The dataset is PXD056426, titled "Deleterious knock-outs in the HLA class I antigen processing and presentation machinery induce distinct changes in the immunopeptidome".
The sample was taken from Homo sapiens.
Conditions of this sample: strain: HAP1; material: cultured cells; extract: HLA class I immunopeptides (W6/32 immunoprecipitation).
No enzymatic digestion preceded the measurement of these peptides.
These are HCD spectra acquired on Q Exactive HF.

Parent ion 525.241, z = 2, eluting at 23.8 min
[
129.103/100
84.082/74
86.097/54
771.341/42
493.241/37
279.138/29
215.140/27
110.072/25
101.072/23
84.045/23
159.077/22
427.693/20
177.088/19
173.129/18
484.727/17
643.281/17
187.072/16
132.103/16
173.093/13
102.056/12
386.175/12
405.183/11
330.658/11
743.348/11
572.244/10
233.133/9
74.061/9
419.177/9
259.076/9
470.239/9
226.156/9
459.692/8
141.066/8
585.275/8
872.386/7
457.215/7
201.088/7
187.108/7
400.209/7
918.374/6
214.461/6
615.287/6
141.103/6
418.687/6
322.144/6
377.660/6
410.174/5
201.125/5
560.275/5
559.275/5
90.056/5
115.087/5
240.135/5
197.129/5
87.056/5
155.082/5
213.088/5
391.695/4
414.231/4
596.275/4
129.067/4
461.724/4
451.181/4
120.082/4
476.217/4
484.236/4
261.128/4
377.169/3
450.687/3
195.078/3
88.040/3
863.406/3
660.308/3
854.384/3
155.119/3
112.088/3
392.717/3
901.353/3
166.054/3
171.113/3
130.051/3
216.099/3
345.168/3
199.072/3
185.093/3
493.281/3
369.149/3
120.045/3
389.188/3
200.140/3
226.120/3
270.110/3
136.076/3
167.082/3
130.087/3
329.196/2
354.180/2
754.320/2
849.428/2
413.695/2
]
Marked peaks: 132.10 is y1, 279.14 is y2, 863.41 is y7, 187.07 is b2, 457.22 is b4, 572.24 is b5, 643.28 is b6, 322.14 is b6(2+), 771.34 is b7, 386.18 is b7(2+), 918.37 is b8, 459.69 is b8(2+), 215.14 is y2-CH4SO, 261.13 is y2-H2O, 389.19 is y3-H2O, 754.32 is b7-NH3, 377.17 is b7-H2O(2+), 377.66 is b7-NH3(2+), 854.38 is b8-CH4SO, 901.35 is b8-NH3, 450.69 is b8-H2O(2+), 451.18 is b8-NH3(2+), 159.08 is a2, 615.29 is a6, 743.35 is a7, 493.24 is precursor-CH4SO(2+), 84.05 is imm. E-H2O, 86.10 is imm. L/I, 87.06 is imm. N, 88.04 is imm. D, 101.07 is imm. Q, 102.06 is imm. E, 112.09 is imm. R-NH3
First choice: GENRDAQM(ox)L
Estimated confidence: 99%
Other possibilities: none close
Modified residues: oxidation on M8
Molecular formula: C40H68N14O17S
Monoisotopic mass: 1048.4608 Da
Intensity explained: 43%
Backbone bonds with an ion: 6 of 8
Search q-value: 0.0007
Residues whose order the peaks leave open: G1-E2, N3-R4